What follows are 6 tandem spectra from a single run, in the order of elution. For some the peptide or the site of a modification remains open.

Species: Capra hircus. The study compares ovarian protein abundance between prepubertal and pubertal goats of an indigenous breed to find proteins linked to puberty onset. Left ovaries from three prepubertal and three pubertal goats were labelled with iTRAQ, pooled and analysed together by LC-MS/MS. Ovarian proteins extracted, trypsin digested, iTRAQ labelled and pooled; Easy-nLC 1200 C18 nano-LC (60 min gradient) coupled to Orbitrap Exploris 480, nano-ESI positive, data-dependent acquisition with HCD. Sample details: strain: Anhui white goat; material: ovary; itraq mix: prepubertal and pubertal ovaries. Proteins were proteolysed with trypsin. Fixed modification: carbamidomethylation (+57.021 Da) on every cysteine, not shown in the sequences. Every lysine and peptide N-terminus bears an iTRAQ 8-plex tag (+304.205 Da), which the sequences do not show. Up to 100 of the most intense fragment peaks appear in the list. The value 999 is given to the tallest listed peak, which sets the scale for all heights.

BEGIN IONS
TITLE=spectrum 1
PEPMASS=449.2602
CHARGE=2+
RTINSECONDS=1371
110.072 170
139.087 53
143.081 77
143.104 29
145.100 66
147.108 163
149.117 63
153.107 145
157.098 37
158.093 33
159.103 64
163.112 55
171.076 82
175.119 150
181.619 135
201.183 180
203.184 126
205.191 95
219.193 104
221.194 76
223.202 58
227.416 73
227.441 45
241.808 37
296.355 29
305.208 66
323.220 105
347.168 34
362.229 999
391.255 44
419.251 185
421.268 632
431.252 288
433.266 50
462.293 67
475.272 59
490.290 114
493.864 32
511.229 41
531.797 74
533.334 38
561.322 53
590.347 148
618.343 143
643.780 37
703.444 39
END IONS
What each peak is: no assignments
Ranked matches: unassigned

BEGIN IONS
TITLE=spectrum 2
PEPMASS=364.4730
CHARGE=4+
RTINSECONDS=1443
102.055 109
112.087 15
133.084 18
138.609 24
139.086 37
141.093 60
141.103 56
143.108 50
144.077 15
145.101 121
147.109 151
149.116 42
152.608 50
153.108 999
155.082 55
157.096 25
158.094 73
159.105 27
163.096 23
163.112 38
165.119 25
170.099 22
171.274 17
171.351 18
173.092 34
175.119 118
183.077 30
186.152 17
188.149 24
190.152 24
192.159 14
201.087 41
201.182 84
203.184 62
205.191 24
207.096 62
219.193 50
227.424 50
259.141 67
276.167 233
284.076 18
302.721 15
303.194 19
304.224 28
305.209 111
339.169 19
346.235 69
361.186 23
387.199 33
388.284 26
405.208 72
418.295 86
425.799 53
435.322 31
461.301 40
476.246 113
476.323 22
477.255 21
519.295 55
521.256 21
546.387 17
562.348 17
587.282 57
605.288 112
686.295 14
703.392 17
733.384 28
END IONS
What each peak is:
ion	m/z
y(2)+	276.167
y(1)+	175.119
y(4)+	476.246
y(5)+	605.288
immonium E	102.055
b(1)+	418.295
y(1)-NH3+	158.094
y(3)+	405.208
y(2)-NH3+	259.141
y(5)-H2O+	587.282
y(6)++	519.295
b(2)++	425.799
y(3)-H2O+	387.199
immonium R-NH3	112.087
Ranked matches: {"LKEAETR": "very high"}

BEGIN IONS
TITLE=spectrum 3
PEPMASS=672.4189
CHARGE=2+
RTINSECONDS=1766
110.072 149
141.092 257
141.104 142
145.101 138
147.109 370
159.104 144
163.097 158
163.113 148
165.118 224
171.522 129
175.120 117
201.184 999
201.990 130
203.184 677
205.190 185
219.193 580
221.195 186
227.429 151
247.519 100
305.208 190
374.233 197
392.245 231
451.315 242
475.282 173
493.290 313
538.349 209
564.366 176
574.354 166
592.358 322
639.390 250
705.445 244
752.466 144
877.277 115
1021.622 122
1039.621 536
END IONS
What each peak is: no assignments
Ranked matches: unassigned

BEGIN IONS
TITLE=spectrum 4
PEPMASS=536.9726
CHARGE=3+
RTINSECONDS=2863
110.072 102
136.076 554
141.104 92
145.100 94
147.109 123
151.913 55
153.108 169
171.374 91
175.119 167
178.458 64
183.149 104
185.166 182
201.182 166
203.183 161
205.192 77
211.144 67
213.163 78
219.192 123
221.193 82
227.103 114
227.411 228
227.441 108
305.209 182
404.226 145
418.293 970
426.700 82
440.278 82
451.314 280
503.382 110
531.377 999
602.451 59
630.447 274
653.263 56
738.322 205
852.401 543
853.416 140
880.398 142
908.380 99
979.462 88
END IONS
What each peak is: no assignments
Ranked matches: unassigned

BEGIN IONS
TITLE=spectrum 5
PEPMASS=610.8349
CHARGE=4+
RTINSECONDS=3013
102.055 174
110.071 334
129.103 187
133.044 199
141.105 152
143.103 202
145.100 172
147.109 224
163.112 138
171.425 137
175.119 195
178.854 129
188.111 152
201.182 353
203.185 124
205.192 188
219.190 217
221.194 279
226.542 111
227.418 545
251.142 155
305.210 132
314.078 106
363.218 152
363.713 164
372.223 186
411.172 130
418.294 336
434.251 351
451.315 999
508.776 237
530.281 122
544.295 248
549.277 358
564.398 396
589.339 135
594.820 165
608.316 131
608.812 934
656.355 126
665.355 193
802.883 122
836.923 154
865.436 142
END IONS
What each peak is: no assignments
Ranked matches: none found

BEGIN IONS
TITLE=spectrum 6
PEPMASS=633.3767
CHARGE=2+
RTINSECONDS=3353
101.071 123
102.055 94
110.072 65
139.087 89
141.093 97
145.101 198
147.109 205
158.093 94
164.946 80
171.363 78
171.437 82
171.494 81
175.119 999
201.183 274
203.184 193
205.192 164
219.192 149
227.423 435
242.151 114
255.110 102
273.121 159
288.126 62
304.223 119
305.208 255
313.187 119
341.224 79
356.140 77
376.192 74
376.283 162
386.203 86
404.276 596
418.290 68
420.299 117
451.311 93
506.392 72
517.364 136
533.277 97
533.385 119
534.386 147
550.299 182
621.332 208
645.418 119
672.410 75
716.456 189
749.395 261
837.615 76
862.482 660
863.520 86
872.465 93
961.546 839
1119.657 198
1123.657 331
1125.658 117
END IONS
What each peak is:
ion	m/z
y(1)+	175.119
y(7)+	862.482
b(1)+	404.276
y(6)+	749.395
y(5)+	621.332
b(4)+	716.456
y(4)+	550.299
a(1)+	376.283
y(2)-NH3+	273.121
b(2)+	517.364
immonium Q	101.071
b(3)+	645.418
internal-LQA	313.187
internal-LQ	242.151
y(4)-NH3+	533.277
y(1)-NH3+	158.093
b(5)+	863.520
y(3)-NH3+	386.203
Ranked matches: {"VLQAFLDR": "high"}